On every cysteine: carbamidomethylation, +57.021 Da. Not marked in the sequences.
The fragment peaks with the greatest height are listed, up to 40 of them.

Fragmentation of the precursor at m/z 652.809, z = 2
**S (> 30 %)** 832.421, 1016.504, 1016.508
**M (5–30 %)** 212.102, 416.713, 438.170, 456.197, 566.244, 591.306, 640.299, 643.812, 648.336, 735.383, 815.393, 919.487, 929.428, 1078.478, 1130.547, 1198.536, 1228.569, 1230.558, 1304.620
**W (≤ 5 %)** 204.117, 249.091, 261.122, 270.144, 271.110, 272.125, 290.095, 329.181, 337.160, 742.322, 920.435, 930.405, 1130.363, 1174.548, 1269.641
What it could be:
  SSNPSPSGSEISR [probable]
Chemical formula: C51H85N17O23
Calculated monoisotopic mass: 1303.6004 Da
Share of listed intensity explained: 60%
Bonds covered: 5 of 12
Precursor neutral mass: 1303.603 Da
Order not shown by the fragments: P4-S5, P6-S7, S9-R13
Fragment ions: {"int(NP)": 212.102, "a3": 261.122, "int(SPS)": 272.125, "y8²⁺": 416.713, "y5": 591.306, "y6": 648.336, "y8-NH3": 815.393, "y8": 832.421, "y10": 1016.504, "y11": 1130.547, "p": 1304.620}

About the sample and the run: Material from Xenopus laevis was analysed. The sample: material: chromatin immunoprecipitate from sperm nuclei replicated in egg extract; extract: formaldehyde cross-linked chromatin immunoprecipitation, in-gel tryptic digest. The peptides result from digestion with trypsin. Data were collected on TripleTOF 4600.